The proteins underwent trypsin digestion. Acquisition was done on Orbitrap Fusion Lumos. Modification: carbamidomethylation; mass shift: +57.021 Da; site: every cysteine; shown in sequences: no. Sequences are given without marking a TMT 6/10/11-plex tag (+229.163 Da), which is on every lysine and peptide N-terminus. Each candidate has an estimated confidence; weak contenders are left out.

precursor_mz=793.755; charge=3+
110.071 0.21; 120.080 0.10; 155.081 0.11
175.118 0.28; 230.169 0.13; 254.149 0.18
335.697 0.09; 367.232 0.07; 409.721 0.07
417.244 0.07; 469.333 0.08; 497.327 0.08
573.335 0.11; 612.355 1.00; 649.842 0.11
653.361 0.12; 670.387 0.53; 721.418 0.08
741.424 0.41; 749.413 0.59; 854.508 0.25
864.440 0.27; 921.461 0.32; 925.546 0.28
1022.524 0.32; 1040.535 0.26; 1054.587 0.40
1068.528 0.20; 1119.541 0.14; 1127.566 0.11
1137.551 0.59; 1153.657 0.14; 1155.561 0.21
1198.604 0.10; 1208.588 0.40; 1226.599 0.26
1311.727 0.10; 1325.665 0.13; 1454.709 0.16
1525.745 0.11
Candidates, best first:
1) GPVEHDGFSAVEAIAPGVIER (0.99)
Modifications: only the fixed ones | Monoisotopic mass: 2378.2433 Da | Intensity explained: 91% | Backbone bonds with an ion: 15 of 20 | Order not shown by the fragments: G1-E4, G17-V18, I19-E20
Fragment matches:
110.071 0.21 "H immonium"; 120.080 0.10 "F immonium"; 155.081 0.11 "internal PG"
175.118 0.28 "y1"; 230.169 0.13 "whole tag"; 254.149 0.18 "internal PGV"
335.697 0.09 "y6^2"; 367.232 0.07 "internal PGVI"; 409.721 0.07 "unknown"
417.244 0.07 "y3"; 469.333 0.08 "unknown"; 497.327 0.08 "unknown"
573.335 0.11 "y5"; 612.355 1.00 "b4"; 649.842 0.11 "unknown"
653.361 0.12 "y6-NH3"; 670.387 0.53 "y6"; 721.418 0.08 "a5"
741.424 0.41 "y7"; 749.413 0.59 "b5"; 854.508 0.25 "y8"
864.440 0.27 "b6"; 921.461 0.32 "b7"; 925.546 0.28 "y9"
1022.524 0.32 "unknown"; 1040.535 0.26 "a8"; 1054.587 0.40 "y10"
1068.528 0.20 "b8"; 1119.541 0.14 "unknown"; 1127.566 0.11 "a9"
1137.551 0.59 "b9-H2O"; 1153.657 0.14 "y11"; 1155.561 0.21 "b9"
1198.604 0.10 "a10"; 1208.588 0.40 "b10-H2O"; 1226.599 0.26 "b10"
1311.727 0.10 "y13"; 1325.665 0.13 "b11"; 1454.709 0.16 "b12"
1525.745 0.11 "b13"